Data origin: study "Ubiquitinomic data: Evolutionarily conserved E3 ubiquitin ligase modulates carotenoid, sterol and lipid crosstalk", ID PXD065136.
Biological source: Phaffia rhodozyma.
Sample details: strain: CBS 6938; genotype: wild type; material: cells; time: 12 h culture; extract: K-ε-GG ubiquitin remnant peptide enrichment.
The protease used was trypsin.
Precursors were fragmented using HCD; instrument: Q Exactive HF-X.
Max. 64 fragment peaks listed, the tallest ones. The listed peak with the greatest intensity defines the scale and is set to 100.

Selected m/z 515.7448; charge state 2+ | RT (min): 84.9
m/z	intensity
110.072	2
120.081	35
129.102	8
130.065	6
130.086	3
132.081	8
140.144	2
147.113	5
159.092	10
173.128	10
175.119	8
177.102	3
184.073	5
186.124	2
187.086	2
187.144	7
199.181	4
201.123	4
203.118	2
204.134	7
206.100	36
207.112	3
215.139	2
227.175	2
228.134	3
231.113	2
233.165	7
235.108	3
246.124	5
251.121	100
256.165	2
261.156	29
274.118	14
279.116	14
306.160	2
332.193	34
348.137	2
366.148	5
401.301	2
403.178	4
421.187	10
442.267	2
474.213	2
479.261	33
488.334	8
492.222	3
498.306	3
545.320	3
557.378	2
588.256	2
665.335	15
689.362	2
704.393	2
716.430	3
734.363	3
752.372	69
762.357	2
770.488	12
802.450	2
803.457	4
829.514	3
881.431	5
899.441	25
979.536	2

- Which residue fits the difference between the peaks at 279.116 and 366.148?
  The peaks are 87.032 apart, matching serine (S) with residue mass 87.032.

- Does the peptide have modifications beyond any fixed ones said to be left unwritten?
  No modification to report.

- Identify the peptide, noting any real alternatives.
  * MFSWFAGGK, 0.99

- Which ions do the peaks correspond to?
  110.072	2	n/a
120.081	35	imm(F)
129.102	8	y1-H2O
130.065	6	n/a
130.086	3	y1-NH3
132.081	8	n/a
140.144	2	n/a
147.113	5	y1
159.092	10	imm(W)
173.128	10	n/a
175.119	8	n/a
177.102	3	n/a
184.073	5	n/a
186.124	2	y2-H2O
187.086	2	n/a
187.144	7	n/a
199.181	4	n/a
201.123	4	n/a
203.118	2	n/a
204.134	7	y2
206.100	36	n/a
207.112	3	int. FS-CO
215.139	2	n/a
227.175	2	n/a
228.134	3	n/a
231.113	2	n/a
233.165	7	n/a
235.108	3	int. FS
246.124	5	int. SW-CO
251.121	100	a2
256.165	2	n/a
261.156	29	y3
274.118	14	int. SW
279.116	14	b2
306.160	2	n/a
332.193	34	y4
348.137	2	b3-H2O
366.148	5	b3
401.301	2	n/a
403.178	4	int. FSW-H2O
421.187	10	int. FSW
442.267	2	n/a
474.213	2	n/a
479.261	33	y5
488.334	8	n/a
492.222	3	int. SWFA
498.306	3	n/a
545.320	3	n/a
557.378	2	n/a
588.256	2	n/a
665.335	15	y6
689.362	2	n/a
704.393	2	n/a
716.430	3	n/a
734.363	3	y7-H2O
752.372	69	y7
762.357	2	n/a
770.488	12	n/a
802.450	2	n/a
803.457	4	n/a
829.514	3	n/a
881.431	5	y8-H2O
899.441	25	y8
979.536	2	n/a